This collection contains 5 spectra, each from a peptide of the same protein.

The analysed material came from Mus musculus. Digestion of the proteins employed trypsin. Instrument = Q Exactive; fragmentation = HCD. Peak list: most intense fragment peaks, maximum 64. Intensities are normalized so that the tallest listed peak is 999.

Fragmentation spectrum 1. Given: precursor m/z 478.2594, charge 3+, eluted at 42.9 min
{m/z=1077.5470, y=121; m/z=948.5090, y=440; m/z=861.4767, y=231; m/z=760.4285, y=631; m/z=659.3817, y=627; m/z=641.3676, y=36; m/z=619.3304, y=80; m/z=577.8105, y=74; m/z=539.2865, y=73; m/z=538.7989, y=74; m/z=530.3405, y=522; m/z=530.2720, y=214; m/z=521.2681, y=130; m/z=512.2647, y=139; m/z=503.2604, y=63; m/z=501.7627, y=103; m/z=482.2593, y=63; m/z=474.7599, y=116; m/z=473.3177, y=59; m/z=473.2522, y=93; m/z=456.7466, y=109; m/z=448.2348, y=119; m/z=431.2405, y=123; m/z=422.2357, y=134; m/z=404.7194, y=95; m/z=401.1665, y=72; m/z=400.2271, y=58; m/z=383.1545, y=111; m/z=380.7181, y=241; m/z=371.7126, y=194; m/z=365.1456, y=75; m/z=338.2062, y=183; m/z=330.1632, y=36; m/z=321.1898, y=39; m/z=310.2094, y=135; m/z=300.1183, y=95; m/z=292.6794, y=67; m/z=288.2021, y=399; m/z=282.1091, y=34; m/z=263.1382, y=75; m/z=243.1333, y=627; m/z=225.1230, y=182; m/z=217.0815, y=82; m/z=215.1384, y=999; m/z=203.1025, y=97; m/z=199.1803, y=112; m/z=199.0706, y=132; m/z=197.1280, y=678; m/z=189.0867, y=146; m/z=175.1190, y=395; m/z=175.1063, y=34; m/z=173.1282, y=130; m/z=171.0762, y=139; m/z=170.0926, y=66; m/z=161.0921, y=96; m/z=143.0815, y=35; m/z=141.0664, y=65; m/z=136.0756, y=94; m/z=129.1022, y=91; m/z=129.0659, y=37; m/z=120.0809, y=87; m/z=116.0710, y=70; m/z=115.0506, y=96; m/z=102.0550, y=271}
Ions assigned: 102.06 is a1 | 161.09 is int ST-CO | 171.08 is int ST-H2O | 175.11 is int TT-CO | 175.12 is y1 | 189.09 is int ST | 199.07 is int ES-H2O | 203.10 is int TT | 215.14 is a2 | 217.08 is int ES | 225.12 is b2-H2O | 243.13 is b2 | 288.20 is y2 | 321.19 is y4-H2O(2+) | 330.16 is int IES | 338.21 is b3-H2O | 371.71 is y5-H2O(2+) | 380.72 is y5(2+) | 422.24 is y6-H2O(2+) | 431.24 is y6(2+) | 474.76 is y7(2+) | 530.27 is y8-H2O(2+) | 530.34 is y3 | 641.37 is y4-H2O | 659.38 is y4 | 760.43 is y5 | 861.48 is y6 | 948.51 is y7 | 1077.55 is y8
Top hit: ELIESTTEK[GG]LR
P(correct): 99%

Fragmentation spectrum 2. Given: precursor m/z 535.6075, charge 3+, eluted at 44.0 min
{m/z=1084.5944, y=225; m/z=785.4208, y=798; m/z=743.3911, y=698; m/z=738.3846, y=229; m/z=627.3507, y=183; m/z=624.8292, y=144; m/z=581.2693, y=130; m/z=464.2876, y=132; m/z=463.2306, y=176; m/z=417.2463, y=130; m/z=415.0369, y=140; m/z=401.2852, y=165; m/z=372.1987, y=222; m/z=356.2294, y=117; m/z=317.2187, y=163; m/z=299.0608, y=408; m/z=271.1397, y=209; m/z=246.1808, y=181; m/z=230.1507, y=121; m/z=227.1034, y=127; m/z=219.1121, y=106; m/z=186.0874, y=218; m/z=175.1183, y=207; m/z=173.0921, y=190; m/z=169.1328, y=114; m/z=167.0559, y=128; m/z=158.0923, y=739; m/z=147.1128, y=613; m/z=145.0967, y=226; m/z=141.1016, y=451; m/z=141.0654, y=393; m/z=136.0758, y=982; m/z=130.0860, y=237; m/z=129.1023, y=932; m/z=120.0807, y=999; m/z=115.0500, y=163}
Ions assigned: 120.08 is imm(F) | 129.10 is y1-H2O | 130.09 is y1-NH3 | 136.08 is imm(Y) | 145.10 is int AT-CO | 147.11 is y1 | 158.09 is a2 | 173.09 is int AT | 186.09 is b2 | 219.11 is int FA | 246.18 is y2 | 317.22 is y3 | 463.23 is int YGK[GG] | 464.29 is y4 | 627.35 is y5 | 785.42 is y7
Top hit: NATAYGK[GG]GTYFAVK
P(correct): 99%

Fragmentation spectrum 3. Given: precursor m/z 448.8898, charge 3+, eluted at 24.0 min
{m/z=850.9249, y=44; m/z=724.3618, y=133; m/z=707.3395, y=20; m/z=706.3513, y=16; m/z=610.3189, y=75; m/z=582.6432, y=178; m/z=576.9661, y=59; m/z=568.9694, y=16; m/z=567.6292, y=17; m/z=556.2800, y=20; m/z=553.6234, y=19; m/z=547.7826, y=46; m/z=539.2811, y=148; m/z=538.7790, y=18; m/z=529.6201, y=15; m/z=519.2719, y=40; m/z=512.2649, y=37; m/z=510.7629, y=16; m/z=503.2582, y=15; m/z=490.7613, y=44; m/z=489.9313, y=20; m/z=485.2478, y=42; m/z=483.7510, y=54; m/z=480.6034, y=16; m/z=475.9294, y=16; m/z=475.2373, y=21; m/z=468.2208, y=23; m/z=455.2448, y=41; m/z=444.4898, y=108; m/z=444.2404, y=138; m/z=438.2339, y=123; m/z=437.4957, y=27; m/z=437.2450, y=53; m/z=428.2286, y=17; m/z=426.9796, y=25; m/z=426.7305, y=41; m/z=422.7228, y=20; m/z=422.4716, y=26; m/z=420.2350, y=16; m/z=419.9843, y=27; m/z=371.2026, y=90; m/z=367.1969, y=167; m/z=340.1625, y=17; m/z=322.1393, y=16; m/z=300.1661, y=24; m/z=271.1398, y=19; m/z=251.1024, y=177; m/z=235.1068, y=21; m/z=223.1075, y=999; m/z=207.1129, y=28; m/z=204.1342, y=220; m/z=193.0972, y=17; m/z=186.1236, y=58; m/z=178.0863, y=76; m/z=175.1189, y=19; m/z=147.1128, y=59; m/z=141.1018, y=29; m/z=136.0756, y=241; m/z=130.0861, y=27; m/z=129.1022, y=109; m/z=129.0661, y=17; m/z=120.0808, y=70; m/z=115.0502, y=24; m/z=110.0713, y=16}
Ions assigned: 129.07 is int AG | 129.10 is y1-H2O | 130.09 is y1-NH3 | 136.08 is imm(Y) | 147.11 is y1 | 186.12 is y2-H2O | 204.13 is y2 | 207.11 is int YA-CO | 223.11 is a2 | 235.11 is int YA | 251.10 is b2 | 300.17 is int GK[GG] | 322.14 is b3 | 367.20 is y3 | 371.20 is int AGK[GG] | 438.23 is y4 | 475.24 is y8-NH3(2+) | 483.75 is y8(2+) | 485.25 is int AGK[GG]N | 503.26 is y9-H2O(2+) | 512.26 is y9(2+) | 538.78 is y10-H2O(2+) | 539.28 is y5 | 547.78 is y10(2+) | 610.32 is y6 | 706.35 is y7-H2O | 707.34 is y7-NH3 | 724.36 is y7
Top hit: SYAGK[GG]NATAYGK
P(correct): 99%

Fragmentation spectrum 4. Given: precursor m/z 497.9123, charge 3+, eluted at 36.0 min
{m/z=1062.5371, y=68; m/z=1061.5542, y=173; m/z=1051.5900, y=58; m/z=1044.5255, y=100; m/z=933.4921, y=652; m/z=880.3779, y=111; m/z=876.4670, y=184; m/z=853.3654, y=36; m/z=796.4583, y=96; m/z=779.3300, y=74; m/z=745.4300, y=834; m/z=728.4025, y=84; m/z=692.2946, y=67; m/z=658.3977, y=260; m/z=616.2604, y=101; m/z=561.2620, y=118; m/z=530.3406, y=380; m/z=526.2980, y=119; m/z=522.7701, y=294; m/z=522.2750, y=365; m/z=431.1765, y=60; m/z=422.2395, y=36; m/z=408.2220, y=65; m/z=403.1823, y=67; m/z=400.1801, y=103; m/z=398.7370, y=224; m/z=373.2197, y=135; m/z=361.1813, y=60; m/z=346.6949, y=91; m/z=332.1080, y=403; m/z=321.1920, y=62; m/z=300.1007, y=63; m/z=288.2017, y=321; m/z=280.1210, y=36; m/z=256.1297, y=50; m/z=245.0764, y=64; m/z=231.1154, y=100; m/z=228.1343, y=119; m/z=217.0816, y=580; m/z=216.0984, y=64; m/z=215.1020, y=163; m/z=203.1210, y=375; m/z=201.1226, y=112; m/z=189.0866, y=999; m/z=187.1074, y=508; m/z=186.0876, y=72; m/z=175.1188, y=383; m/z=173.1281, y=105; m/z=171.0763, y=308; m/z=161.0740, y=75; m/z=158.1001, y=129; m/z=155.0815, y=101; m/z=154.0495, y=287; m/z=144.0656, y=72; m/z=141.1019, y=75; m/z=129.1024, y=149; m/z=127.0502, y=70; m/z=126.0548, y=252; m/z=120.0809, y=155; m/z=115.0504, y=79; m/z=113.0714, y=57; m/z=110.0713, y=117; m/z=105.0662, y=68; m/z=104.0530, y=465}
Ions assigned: 104.05 is imm(M) | 175.12 is y1 | 186.09 is int QG | 187.11 is int DV-CO | 189.09 is a2 | 215.10 is int DV | 216.10 is int SQ | 217.08 is b2 | 228.13 is int VQ | 245.08 is int ED | 288.20 is y2 | 321.19 is y4-NH3(2+) | 332.11 is b3 | 373.22 is y5(2+) | 400.18 is int DVQG | 403.18 is a4 | 431.18 is b4 | 522.28 is y8-H2O(2+) | 522.77 is y8-NH3(2+) | 530.34 is y3 | 616.26 is b6 | 658.40 is y4 | 728.40 is y5-NH3 | 745.43 is y5 | 876.47 is y6 | 933.49 is y7 | 1044.53 is y8-NH3 | 1061.55 is y8
Top hit: SEDVQGMSQK[GG]IR
P(correct): 99%

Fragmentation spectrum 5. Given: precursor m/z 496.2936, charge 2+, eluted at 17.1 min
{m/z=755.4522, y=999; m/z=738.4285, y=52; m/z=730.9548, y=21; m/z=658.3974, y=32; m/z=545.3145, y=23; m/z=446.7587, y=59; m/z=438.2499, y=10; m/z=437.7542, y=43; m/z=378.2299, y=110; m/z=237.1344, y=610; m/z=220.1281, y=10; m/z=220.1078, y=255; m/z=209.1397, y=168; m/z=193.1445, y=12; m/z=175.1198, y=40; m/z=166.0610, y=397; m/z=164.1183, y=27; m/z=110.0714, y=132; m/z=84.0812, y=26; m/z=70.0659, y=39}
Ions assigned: 70.07 is imm(P) | 110.07 is imm(H) | 175.12 is y1 | 209.14 is a2 | 237.13 is b2 | 378.23 is y5(2+) | 438.25 is y6-NH3(2+) | 446.76 is y6(2+) | 545.31 is y3 | 658.40 is y4 | 738.43 is y5-NH3 | 755.45 is y5
Top hit: VHPLQK[GG]R
P(correct): 99%

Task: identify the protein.
Protein mono-ADP-ribosyltransferase PARP14 (Parp14, Q2EMV9).